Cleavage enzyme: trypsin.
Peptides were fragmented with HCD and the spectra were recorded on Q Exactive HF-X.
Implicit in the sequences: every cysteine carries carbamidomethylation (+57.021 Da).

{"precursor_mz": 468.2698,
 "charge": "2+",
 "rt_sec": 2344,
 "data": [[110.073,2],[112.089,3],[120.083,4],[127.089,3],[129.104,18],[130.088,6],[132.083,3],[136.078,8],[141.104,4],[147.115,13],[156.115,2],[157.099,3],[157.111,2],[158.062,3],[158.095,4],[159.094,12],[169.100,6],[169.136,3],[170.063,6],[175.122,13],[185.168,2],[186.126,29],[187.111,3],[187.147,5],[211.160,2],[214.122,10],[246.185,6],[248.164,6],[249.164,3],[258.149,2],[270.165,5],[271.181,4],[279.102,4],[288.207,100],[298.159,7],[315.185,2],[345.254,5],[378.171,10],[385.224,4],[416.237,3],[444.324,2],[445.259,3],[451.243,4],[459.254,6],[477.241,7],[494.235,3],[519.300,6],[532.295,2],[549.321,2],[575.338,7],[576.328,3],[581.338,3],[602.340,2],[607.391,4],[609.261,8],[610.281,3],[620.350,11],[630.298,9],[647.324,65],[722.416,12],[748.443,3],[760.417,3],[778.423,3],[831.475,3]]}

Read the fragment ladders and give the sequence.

Precursor record: m/z 468.2698 | charge 2+ | neutral mass 934.525 Da.

y ladder, starting at 19.018 for water plus a proton, read from the C-terminus:
y1 147.115: +128.097 = K
y2 246.185: +99.070 = V
y3 345.254: +99.069 = V
y4 444.324: +99.070 = V
y5 607.391: +163.067 = Y
y6 722.416: +115.025 = D
MH+ minus the last y ion: 213.12 = possibly G + R, or N + V

So far the sequence reads [213.12 Da]DYVVVK, with masses in place of the unread parts.

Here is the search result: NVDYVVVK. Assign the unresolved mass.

213.12 = NV (calculated 213.111)
The peptide's calculated mass is 934.512 Da.

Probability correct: 0.99
Ion assignments:
| m/z | ion |
|---|---|
| 147.115 | y1 |
| 246.185 | y2 |
| 345.254 | y3 |
| 444.324 | y4 |
| 607.391 | y5 |
| 722.416 | y6 |
| 214.122 | b2 |
| 129.104 | y1-H2O |
| 130.088 | y1-NH3 |
| 186.126 | a2 |
| 378.171 | internal VDY |
| 477.241 | internal VDYV |
| 136.078 | immonium Y |